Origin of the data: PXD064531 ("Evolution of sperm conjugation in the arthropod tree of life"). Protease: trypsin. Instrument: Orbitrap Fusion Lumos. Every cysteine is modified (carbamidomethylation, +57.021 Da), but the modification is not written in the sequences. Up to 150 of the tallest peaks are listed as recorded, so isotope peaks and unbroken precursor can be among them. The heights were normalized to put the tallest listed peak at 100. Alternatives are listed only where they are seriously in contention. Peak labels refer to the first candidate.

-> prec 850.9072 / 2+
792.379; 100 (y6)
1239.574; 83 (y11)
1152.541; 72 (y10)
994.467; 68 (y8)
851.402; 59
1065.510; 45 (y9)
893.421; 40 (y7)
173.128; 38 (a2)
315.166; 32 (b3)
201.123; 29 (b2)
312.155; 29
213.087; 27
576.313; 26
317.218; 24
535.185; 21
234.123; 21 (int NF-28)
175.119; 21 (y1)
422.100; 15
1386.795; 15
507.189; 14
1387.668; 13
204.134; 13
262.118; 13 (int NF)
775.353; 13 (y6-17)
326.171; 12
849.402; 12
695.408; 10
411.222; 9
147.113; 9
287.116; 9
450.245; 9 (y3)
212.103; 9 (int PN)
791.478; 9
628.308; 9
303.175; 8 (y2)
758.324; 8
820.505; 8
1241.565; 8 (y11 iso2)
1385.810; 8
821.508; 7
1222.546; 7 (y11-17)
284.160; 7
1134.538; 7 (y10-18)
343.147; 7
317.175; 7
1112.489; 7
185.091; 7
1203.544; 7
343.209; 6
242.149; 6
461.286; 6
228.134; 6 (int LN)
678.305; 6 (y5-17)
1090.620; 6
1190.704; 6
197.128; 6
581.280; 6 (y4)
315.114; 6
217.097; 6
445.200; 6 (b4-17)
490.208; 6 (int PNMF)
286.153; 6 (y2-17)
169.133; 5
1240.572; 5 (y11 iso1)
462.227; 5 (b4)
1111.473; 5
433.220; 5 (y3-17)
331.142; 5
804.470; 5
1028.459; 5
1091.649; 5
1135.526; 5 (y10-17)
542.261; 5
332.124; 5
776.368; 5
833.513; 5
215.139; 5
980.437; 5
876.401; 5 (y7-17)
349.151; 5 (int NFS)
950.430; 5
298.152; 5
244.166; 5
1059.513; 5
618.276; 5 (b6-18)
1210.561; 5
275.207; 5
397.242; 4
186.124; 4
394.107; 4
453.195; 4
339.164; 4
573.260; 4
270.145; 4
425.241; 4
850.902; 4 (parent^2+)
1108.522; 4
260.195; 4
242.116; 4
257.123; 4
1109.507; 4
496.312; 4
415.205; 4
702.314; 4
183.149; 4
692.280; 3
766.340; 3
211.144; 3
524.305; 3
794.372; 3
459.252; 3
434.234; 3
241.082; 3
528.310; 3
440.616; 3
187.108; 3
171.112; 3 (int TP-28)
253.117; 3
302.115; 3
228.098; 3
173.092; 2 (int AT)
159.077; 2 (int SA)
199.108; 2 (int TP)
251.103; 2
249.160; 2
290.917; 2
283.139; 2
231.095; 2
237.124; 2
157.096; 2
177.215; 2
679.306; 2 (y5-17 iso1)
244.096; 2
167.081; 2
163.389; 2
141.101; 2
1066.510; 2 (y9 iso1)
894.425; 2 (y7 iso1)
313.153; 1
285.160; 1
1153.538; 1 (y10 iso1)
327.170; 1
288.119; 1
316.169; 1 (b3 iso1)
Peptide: SLNFSSATTPNMFQR
Assignment confidence: 99%
Elemental formula: C73H113N21O24S
Error: +0.6 ppm
Matched intensity: 51%
Measured neutral mass: 1699.800 Da
Stretches of unproven order: S1-L2, P10-N11